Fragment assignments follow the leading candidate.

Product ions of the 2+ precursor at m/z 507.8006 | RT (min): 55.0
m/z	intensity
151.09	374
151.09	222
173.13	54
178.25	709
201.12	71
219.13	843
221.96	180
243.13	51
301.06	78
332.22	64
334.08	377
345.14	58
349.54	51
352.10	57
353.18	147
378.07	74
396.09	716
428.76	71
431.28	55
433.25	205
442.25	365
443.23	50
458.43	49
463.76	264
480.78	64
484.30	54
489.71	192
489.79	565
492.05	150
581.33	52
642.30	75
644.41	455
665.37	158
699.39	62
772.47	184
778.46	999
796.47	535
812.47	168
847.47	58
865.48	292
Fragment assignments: b_7-H2O+ (778.46) | y_2+ (219.13) | b_7+ (796.47) | y_6+ (644.41) | b_8++ (442.25) | b_8-H2O+ (865.48) | b_8-H2O++ (433.25) | y_7+ (772.47) | b_6-H2O+ (665.37) | b_3-H2O+ (353.18) | y_2-H2O+ (201.12) | y_3+ (332.22) | y_4+ (431.28) | b_2+ (243.13)
Possible peptides:
1) ELQGRVLSL [99%]
Modifications: none
Formula: C44H79N13O14
Calculated monoisotopic mass: 1013.5869 Da
Mass error: -0.3 ppm
Backbone bonds with an ion: 6 of 8
Organism: Homo sapiens
Stretches of unproven order: E1-L2, G4-R5

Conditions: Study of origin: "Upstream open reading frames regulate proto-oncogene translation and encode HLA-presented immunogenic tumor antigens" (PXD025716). The biological material was derived from Homo sapiens. Conditions of this sample: material: CD34-enriched hematopoietic progenitor cells from mobilized blood; clinical group: benign (no hematological malignancy); extract: HLA class I peptides (W6/32 immunoaffinity); method: nano-LC-MS/MS, Orbitrap Fusion Lumos, CID, positive. Protease digestion: not performed. The experiment used CID for fragmentation.